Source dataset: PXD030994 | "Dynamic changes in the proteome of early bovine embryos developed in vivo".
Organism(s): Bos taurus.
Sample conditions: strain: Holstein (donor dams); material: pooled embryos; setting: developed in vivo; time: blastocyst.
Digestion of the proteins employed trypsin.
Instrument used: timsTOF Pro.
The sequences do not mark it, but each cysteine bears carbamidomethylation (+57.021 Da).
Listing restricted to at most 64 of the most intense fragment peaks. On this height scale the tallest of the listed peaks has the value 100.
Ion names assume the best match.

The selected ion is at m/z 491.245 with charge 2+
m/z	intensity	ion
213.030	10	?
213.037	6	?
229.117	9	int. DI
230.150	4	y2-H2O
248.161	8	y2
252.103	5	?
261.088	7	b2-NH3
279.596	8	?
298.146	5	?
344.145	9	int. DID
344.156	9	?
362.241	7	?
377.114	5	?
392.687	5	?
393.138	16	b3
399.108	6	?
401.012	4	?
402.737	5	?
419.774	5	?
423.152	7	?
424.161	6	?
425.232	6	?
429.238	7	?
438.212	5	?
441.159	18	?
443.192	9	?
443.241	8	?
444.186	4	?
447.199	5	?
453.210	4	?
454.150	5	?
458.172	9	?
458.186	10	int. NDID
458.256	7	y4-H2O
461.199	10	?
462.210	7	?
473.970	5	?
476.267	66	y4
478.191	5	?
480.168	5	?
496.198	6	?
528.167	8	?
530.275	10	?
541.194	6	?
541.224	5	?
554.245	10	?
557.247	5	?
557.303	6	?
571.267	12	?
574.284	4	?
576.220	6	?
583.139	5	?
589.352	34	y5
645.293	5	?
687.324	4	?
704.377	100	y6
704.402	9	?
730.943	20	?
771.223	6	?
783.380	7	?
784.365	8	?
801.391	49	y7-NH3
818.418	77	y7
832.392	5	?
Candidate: YNDIDLTK
Match probability: 0.99
Modified residues: none
Molecular formula: C43H68N10O16
Theoretical neutral mass: 980.4815 Da
Backbone bonds with an ion: 5 of 7
Protein: Glutamate--cysteine ligase (GCLC, A0A3Q1MN33)
Location: 349-356